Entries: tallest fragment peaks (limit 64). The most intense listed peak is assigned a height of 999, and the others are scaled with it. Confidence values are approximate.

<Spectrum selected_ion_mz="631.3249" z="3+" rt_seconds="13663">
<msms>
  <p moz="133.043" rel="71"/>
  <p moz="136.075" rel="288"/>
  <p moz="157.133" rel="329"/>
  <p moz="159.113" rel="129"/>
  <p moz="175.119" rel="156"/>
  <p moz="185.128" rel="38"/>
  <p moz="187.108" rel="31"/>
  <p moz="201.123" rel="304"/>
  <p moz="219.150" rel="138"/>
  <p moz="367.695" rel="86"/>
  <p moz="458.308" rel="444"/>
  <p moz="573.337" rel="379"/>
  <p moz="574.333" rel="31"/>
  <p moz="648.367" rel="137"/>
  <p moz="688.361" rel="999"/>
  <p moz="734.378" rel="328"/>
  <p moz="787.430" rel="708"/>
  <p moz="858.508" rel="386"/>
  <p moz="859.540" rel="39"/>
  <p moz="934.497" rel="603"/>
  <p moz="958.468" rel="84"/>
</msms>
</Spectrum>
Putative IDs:
1. AIGDQLTC[+57.0215]VFVDN[+0.9840]GLLR: 90%
Modifications: carbamidomethylation on C8 and deamidation on N13
Calculated monoisotopic mass: 1890.9509 Da
Bond coverage: 7 of 16
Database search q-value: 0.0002
From protein: GMP synthase [glutamine-hydrolyzing] (guaA, Q88P21)
Location: 250-266
Organism: Pseudomonas putida
Annotation: 688.36 is y6; 787.43 is y7; 934.50 is y8; 458.31 is y4; 573.34 is y5; 157.13 is a2; 175.12 is y1; 958.47 is b9; 133.04 is Imm-C(cam); 185.13 is b2

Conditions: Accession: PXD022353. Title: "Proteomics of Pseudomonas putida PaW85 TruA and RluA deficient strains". The sample is from Pseudomonas putida KT2440. Enzyme: trypsin. Instrument for these spectra: LTQ Orbitrap XL.